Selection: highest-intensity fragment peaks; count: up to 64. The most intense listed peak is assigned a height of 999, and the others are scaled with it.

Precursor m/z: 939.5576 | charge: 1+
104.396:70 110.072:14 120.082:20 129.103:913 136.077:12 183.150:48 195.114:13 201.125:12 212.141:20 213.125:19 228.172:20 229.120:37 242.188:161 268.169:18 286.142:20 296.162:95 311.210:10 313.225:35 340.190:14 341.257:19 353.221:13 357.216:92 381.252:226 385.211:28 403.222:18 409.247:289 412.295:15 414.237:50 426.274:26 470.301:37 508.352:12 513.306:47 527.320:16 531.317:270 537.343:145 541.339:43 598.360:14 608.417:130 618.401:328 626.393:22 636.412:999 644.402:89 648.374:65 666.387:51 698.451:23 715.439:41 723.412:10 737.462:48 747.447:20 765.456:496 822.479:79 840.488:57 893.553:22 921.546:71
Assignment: (pyro)-QLALKVEGV
Reliability: very high
Lower-ranked matches: n/a
Mods: cyclisation to pyroglutamate on the N-terminus; Molecular formula: C43H74N10O13; Monoisotopic mass: 938.5437 Da; Precursor error: +7.1 ppm; Cleavages seen: 7 of 8; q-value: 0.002; Taxon: Homo sapiens; Order not fixed by the main ion series: Q1-L2
Ion assignments: 201.125 [VE-CO internal], 228.172 [KV internal], 229.120 [VE internal], 242.188 [LK internal], 268.169 [a3], 286.142 [y3-H2O], 296.162 [b3], 313.225 [ALK internal], 341.257 [LKV internal], 357.216 [KVE internal], 381.252 [a4], 385.211 [y4-H2O], 403.222 [y4], 409.247 [b4], 412.295 [ALKV internal], 414.237 [KVEG internal], 470.301 [LKVE internal], 513.306 [y5-H2O], 531.317 [y5], 537.343 [b5], 608.417 [a6], 618.401 [b6-H2O], 626.393 [y6-H2O], 636.412 [b6], 644.402 [y6], 715.439 [y7], 737.462 [a7], 747.447 [b7-H2O], 765.456 [b7], 822.479 [b8], 921.546 [precursor-H2O]

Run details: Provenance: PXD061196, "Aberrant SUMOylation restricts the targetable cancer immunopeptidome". Sample organism: Homo sapiens. Experimental condition: strain: Karpas-1106P; material: cells (cell line); health: primary mediastinal large B-cell lymphoma; extract: HLA class-I bound peptides (W6/32 immunopurification). The peptides were measured without protease digestion. Data were collected with HCD fragmentation on Q Exactive.